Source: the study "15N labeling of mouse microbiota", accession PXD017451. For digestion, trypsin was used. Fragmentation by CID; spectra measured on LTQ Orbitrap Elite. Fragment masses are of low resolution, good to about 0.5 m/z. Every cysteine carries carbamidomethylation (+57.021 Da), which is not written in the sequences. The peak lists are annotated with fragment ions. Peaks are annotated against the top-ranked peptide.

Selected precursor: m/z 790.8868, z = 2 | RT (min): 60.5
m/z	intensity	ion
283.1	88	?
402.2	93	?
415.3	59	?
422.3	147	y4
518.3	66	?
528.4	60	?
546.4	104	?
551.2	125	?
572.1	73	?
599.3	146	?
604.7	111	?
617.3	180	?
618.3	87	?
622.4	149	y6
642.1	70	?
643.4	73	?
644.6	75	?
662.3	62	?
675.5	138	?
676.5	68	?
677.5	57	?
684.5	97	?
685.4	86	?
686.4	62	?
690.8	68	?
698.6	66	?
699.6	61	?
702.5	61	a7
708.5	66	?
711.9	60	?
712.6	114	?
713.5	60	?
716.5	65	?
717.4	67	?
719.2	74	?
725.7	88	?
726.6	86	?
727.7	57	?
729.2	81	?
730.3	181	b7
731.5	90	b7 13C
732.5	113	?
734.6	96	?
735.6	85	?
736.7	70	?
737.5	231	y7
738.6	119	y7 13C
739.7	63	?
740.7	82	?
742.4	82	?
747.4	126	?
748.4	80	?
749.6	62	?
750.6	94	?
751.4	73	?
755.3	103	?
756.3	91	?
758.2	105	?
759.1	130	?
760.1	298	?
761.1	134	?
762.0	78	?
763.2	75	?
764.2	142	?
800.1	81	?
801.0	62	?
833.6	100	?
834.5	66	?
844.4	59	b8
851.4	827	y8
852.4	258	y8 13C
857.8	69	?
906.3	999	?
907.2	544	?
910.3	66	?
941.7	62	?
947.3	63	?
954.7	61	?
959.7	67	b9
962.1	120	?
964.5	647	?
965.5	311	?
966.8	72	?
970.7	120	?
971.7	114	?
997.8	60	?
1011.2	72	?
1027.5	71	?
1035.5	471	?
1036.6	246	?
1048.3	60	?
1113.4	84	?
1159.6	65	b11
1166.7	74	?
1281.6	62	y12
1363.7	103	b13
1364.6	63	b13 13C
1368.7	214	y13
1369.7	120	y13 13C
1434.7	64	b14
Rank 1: VLSEMAVNDAEGFAK
Posterior probability: 99%
Modifications: none; Share of listed intensity explained: 23%; Cleavages seen: 8 of 14; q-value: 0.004; Observed mass: 1579.759 Da